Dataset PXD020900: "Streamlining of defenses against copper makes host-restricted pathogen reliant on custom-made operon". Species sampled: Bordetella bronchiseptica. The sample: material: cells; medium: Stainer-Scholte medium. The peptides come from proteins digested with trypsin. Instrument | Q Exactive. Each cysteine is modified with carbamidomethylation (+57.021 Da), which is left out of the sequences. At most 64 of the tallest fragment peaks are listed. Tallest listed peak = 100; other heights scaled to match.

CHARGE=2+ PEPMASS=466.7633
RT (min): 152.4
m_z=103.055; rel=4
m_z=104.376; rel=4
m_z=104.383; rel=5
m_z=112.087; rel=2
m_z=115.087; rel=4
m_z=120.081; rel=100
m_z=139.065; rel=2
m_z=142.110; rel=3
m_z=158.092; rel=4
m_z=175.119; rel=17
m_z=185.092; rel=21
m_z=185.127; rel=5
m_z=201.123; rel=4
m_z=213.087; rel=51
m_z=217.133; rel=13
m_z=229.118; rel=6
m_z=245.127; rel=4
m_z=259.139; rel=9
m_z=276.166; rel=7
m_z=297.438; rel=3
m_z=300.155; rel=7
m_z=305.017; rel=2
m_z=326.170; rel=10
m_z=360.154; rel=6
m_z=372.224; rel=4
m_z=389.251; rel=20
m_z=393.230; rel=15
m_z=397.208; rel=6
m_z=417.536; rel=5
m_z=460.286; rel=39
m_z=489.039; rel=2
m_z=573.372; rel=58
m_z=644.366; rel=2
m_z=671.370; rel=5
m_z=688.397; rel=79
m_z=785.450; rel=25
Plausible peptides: {"FPDLALTR": "99%"}
Calculated monoisotopic mass: 931.5127 Da | Share of listed intensity explained: 94% | Bond coverage: 7 of 7 | Source protein: Protein tex (tex, A0ABR4RHD6) | Order taken from the database: none
Assigned peaks:
R-NH3 immonium: 112.087
F immonium: 120.081
y1-NH3: 158.092
y1: 175.119
int(PD-CO): 185.092
int(LA): 185.127
int(DL-CO): 201.123
int(PD): 213.087
a2: 217.133
int(DL): 229.118
b2: 245.127
y2-NH3: 259.139
y2: 276.166
int(DLA): 300.155
int(PDL): 326.170
b3: 360.154
y3-NH3: 372.224
y3: 389.251
y7++: 393.230
int(PDLA): 397.208
y4: 460.286
y5: 573.372
y6-NH3: 671.370
y6: 688.397
y7: 785.450